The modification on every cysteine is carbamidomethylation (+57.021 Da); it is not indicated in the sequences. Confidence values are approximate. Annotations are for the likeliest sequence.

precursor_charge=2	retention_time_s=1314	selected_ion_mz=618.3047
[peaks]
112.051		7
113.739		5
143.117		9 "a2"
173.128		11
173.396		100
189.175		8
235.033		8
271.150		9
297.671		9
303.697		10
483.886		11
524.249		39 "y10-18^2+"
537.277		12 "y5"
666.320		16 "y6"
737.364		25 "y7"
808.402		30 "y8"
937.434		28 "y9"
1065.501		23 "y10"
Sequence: AVQEAAEYAGAR, secure, 99%
Modified residues: none; Molecular formula: C52H82N16O19; Monoisotopic mass: 1234.5942 Da; Precursor error: +0.5 ppm; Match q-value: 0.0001; Species: Ferrimicrobium acidiphilum; Measured neutral mass: 1234.595 Da; Order not fixed by the main ion series: A1-V2, Y8-R12

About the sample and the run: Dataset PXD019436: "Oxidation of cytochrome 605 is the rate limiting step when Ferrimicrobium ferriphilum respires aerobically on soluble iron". Organism of origin: Ferrimicrobium acidiphilum DSM 19497. Sample details: run type: fraction series; strain: DSM 19497; material: cells; fraction: basic reverse phase fraction 04. Cleavage enzyme: trypsin. Acquisition details: instrument Orbitrap Fusion, fragmentation HCD.